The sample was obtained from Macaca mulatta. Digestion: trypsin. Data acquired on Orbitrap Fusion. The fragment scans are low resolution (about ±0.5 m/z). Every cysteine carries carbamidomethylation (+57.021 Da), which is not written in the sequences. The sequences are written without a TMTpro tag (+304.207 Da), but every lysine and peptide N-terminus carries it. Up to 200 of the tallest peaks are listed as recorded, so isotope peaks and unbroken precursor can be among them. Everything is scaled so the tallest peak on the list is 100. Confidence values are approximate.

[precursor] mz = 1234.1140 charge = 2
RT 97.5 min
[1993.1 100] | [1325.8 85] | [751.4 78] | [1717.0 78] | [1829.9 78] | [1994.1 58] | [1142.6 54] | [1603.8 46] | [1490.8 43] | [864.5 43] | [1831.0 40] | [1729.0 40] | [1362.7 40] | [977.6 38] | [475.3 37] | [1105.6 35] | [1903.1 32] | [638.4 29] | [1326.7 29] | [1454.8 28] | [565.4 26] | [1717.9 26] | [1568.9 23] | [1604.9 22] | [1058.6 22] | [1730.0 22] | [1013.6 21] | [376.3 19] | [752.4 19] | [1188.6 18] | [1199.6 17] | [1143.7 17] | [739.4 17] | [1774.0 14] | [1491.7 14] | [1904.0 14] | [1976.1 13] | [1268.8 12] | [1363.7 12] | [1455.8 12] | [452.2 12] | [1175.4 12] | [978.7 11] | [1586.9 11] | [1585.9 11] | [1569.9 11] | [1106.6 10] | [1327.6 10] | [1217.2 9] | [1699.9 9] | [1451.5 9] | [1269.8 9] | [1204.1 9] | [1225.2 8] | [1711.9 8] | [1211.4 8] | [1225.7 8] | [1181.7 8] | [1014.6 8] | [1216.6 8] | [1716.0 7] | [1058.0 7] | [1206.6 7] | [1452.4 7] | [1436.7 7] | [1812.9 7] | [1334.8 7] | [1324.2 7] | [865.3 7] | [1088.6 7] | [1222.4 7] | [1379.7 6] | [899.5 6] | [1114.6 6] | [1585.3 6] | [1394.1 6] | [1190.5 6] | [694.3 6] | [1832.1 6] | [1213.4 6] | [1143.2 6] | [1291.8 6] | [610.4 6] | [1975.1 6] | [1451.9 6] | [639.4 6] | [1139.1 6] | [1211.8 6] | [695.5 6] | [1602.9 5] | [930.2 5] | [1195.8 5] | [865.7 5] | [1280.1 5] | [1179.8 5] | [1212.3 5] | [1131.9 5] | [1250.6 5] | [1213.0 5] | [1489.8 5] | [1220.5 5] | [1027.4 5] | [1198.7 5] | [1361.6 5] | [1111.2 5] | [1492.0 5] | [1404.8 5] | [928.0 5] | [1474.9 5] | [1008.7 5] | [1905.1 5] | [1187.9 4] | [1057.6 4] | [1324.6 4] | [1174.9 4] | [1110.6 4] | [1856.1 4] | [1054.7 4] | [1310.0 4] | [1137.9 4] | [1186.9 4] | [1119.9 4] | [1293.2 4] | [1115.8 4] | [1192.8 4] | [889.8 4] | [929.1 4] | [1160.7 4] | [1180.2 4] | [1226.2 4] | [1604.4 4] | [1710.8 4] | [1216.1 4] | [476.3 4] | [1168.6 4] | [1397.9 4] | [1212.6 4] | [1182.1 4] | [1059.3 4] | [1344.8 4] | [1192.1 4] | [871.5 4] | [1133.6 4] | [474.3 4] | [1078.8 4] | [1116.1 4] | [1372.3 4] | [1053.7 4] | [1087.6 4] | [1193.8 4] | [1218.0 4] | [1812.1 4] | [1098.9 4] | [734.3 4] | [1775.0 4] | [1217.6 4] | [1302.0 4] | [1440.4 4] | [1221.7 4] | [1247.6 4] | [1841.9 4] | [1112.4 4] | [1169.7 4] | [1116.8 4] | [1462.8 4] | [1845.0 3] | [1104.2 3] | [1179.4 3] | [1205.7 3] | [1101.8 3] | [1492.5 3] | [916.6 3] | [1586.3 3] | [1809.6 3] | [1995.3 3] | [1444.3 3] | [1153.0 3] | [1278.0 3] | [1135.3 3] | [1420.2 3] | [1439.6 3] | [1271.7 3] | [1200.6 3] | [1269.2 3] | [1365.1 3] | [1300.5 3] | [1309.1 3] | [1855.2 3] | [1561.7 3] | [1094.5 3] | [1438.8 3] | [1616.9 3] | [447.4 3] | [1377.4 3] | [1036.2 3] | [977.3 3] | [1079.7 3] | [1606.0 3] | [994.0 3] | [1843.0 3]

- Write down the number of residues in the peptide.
  It has 18 residues.

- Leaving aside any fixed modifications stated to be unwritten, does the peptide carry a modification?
  Nope.

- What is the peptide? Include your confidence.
  AVYTCNEGYQLLGEINYR
Match probability: 0.99

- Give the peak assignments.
  376.3 b1; 447.4 a2; 452.2 y3; 475.3 b2; 476.3 b2 iso1; 565.4 y4; 610.4 a3; 638.4 b3; 639.4 b3 iso1; 739.4 b4; 751.4 y6; 752.4 y6 iso1; 864.5 y7; 865.3 y7 iso1; 871.5 a5; 899.5 b5; 977.6 y8; 978.7 y8 iso1; 1013.6 b6; 1014.6 b6 iso1; 1088.6 y9-17; 1105.6 y9; 1106.6 y9 iso1; 1114.6 a7; 1142.6 b7; 1181.7 b8-18; 1199.6 b8; 1200.6 b8 iso1; 1225.2 parent-18^2; 1268.8 y10; 1325.8 y11; 1326.7 y11 iso1; 1344.8 b9-18; 1362.7 b9; 1363.7 b9 iso1; 1454.8 y12; 1455.8 y12 iso1; 1490.8 b10; 1491.7 b10 iso1; 1568.9 y13; 1569.9 y13 iso1; 1585.9 b11-18; 1603.8 b11; 1699.9 b12-17; 1711.9 y14-17; 1717.0 b12; 1717.9 b12 iso1; 1729.0 y14; 1730.0 y14 iso1; 1774.0 b13; 1775.0 b13 iso1; 1812.9 y15-17; 1829.9 y15; 1831.0 y15 iso1; 1903.1 b14; 1904.0 b14 iso1; 1993.1 y16; 1994.1 y16 iso1

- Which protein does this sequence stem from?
  Complement factor H (CFH, H9H3P6), residues 110 to 127; it is shared, with other genes numbering 2.

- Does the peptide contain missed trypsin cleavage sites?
  Count: 0.